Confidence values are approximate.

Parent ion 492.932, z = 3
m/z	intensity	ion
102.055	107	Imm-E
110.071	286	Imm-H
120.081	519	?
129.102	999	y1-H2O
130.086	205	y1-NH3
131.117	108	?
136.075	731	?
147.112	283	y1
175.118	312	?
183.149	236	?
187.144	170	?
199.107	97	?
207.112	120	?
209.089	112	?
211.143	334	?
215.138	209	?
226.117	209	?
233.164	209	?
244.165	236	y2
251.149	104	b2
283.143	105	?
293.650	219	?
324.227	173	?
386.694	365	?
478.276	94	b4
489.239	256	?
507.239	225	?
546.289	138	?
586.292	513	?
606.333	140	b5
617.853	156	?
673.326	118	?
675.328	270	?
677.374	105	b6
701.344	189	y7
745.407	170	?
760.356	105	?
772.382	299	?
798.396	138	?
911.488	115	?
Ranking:
  HLLNQAVGEEAAPK 99%
PTMs: none | Theoretical neutral mass: 1475.7732 Da | Explained intensity: 29% | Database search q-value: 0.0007 | Protein match: Nuclear speckle splicing regulatory protein 1 (Nsrp1, Q5NCR9) | Location: 185-198 | Taxon: Mus musculus | Measured neutral mass: 1475.774 Da | Stretches of unproven order: H1-L2, L3-N4, G8-A12

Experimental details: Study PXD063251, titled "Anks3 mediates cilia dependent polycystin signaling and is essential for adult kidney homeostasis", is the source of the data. The analysed material came from Mus musculus. Sample conditions: strain: Pkd1 flox/flox; Pax8rtTA; TetOCre; material: primary kidney cell culture; extract: anti-Anks3 immunoprecipitate, 75 kDa gel band. The protease used was trypsin. MS used: Q Exactive Plus.